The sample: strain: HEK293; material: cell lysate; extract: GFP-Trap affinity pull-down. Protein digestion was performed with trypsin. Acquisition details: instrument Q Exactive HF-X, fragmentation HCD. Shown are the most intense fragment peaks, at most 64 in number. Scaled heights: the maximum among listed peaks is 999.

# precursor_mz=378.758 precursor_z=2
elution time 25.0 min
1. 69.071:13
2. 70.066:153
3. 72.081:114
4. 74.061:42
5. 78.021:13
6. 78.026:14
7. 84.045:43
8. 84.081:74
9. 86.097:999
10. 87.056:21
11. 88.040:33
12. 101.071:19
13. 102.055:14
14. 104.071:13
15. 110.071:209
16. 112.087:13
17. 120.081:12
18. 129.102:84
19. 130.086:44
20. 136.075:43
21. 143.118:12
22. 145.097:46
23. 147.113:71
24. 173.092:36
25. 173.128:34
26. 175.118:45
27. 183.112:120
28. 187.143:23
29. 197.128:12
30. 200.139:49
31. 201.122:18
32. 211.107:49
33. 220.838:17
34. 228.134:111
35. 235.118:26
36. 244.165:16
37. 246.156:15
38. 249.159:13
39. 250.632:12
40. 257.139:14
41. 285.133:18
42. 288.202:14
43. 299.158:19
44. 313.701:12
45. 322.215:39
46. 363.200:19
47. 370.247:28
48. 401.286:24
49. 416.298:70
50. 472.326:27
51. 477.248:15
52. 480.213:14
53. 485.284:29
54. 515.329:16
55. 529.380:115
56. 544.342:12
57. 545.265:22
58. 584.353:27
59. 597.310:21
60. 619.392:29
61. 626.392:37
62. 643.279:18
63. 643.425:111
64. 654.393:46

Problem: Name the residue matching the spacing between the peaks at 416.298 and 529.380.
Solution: The gap comes to 113.082. The residue that fits is leucine or isoleucine (L/I), residue mass 113.084.

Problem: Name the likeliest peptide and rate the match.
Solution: IGGIKLR
How sure: 90%
Could also be: none

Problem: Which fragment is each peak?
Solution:
mz,ion
84.08,imm. K-NH3
86.10,imm. L/I
112.09,imm. R-NH3
143.12,a(2)
175.12,y(1)
200.14,a(3)
228.13,b(3)
288.20,y(2)
313.70,y(6)-NH3^2
322.22,y(6)^2
370.25,prec-NH3^2
416.30,y(3)
529.38,y(4)
626.39,y(6)-NH3
643.43,y(6)

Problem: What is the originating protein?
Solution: Fibroblast growth factor receptor 3 (FGFR3, P22607), residues 201 to 207.

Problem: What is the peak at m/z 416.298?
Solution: The ion y(3) gives the peak at m/z 416.298; it corresponds to the last 3 residues (KLR), charge 1+.